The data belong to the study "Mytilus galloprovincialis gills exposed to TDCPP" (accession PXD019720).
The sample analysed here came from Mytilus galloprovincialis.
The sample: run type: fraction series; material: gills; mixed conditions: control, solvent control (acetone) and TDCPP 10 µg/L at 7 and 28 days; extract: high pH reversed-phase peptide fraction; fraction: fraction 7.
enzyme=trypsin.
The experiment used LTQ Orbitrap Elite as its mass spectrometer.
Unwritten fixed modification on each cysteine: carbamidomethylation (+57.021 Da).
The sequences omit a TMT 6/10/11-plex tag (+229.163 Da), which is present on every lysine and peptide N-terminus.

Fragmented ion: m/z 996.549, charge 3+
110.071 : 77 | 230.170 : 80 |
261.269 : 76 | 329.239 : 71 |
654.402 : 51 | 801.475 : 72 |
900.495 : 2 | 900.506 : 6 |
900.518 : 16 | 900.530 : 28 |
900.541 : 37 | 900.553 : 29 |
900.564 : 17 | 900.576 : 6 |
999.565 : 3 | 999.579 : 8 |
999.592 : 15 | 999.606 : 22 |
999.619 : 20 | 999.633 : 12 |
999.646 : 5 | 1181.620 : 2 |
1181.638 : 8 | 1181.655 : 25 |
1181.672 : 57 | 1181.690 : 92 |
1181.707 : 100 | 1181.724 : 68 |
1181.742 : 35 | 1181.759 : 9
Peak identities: {"1181.71": "y10", "230.17": "cleaved tag", "110.07": "Imm-H", "801.48": "b5", "329.24": "b1", "654.40": "b4", "900.54": "b6", "999.61": "b7", "1181.62": "b19++"}
Assignment: VPVEFVVQHNENANPPTLFLPLQR (highly likely)
Molecular formula: C135[13C]4H216N35[15N]O37 | Theoretical neutral mass: 2986.6232 Da | Matched intensity: 49% | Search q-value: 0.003 | Protein's organism: Mytilus galloprovincialis | Precursor neutral mass: 2986.625 Da | Residues whose order the peaks leave open: P2-E4, Q8-N14, P15-F19, L20-R24